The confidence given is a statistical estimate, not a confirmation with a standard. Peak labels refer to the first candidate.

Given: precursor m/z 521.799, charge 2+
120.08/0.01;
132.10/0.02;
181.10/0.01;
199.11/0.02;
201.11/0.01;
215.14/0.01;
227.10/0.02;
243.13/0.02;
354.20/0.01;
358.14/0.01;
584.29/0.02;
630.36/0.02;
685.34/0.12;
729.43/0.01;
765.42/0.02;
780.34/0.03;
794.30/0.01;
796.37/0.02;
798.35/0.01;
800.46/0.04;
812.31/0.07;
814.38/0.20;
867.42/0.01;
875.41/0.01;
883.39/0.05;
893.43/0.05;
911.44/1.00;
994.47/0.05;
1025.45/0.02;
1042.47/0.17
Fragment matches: y1 (132.10), y5 (630.36), y6 (729.43), y7 (800.46), b2 (243.13), a2 (215.14)
Interpretation: IEAVLDRNL (confidence 75%); alternatively LEAVDVRQI (confidence 15%)

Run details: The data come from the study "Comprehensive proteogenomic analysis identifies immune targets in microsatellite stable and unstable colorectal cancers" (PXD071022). Species: Homo sapiens. Recorded for this sample: material: primary tumor tissue (large intestine); clinical group: colorectal adenocarcinoma; extract: HLA class I peptides (W6/32 immunoprecipitation). These are peptides measured without any protease digest. Spectra were acquired on Orbitrap Ascend.